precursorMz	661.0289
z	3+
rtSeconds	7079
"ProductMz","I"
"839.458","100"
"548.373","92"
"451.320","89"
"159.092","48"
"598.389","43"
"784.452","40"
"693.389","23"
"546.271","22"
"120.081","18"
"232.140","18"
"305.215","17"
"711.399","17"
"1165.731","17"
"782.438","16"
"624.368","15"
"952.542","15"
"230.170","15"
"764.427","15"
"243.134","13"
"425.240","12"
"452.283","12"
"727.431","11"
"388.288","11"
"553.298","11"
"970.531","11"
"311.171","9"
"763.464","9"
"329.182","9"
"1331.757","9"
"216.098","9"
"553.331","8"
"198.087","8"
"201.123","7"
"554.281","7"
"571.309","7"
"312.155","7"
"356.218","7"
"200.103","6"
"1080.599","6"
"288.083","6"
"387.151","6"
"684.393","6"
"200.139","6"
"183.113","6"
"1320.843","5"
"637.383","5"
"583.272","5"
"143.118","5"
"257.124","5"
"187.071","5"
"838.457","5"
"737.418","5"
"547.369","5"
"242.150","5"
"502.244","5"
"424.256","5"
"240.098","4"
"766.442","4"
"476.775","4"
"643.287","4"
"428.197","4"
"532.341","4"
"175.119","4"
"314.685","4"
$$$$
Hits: {"QSILELAQQWGEFK[TMTpro]": "99%"}
Molecular formula: C85[13C]7H142N20[15N]2O26 | Mass error: +0.4 ppm | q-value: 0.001 | Species: Mus musculus | Order not shown by the fragments: Q1-S2, L4-E5, A7-Q9
Fragment matches:
mz,ion
451.320,y1
598.389,y2
727.431,y3
784.452,y4
970.531,y5
216.098,b2
329.182,b3
571.309,b5
684.393,b6
766.442,y4-18
198.087,b2-18
311.171,b3-18
312.155,b3-17
424.256,b4-18
425.240,b4-17
553.298,b5-18
554.281,b5-17
737.418,b7-18
356.218,int. ILE
120.081,imm(F)
159.092,imm(W)
305.215,cleaved tag

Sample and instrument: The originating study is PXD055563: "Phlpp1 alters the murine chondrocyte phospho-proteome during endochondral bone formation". Derived from Mus musculus. Recorded for this sample: material: chondrocytes; extract: total protein (unenriched); fraction: 08. Enzyme: trypsin. Note that the instrument was Orbitrap Fusion Lumos.